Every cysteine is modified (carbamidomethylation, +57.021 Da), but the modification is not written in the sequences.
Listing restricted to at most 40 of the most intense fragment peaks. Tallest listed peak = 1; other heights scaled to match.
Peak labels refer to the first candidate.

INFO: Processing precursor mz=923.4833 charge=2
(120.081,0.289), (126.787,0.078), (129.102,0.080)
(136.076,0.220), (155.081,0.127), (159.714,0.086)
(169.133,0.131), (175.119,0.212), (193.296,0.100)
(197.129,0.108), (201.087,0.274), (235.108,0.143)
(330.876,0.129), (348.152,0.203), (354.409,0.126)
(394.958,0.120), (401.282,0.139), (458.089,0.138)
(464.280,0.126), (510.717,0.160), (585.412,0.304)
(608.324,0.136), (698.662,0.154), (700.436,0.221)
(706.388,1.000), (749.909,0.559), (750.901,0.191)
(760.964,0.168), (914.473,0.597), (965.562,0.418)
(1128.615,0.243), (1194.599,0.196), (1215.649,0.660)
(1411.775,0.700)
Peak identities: 175.12: y1 +R, 401.28: y3 +LL, 585.41: y5 +LA, 700.44: y6 +D, 965.56: y8 +QH, 1128.62: y9 +Y, 1215.65: y10 +S, 608.32: y10++, 1411.78: y12 +PV, 706.39: y12++, 749.91: y13++ +S, 201.09: b2 +EA, 348.15: b3 +F, 914.47: p-H2O++, 169.13: int. PV-CO, 197.13: int. PV, 235.11: int. FS, 120.08: F immonium, 136.08: Y immonium
Top hit: EAFSPVSYQHDLALLR, almost certain, 99%
Error: +5.4 ppm
Cleavages seen: 10 of 15
Protein match: Coagulation factor XII (F12, P00748)
Position in protein: 451-466
Protein's organism: Homo sapiens
Precursor neutral mass: 1844.952 Da

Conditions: The biological source of the sample is Homo sapiens. Precursor fragmentation: HCD.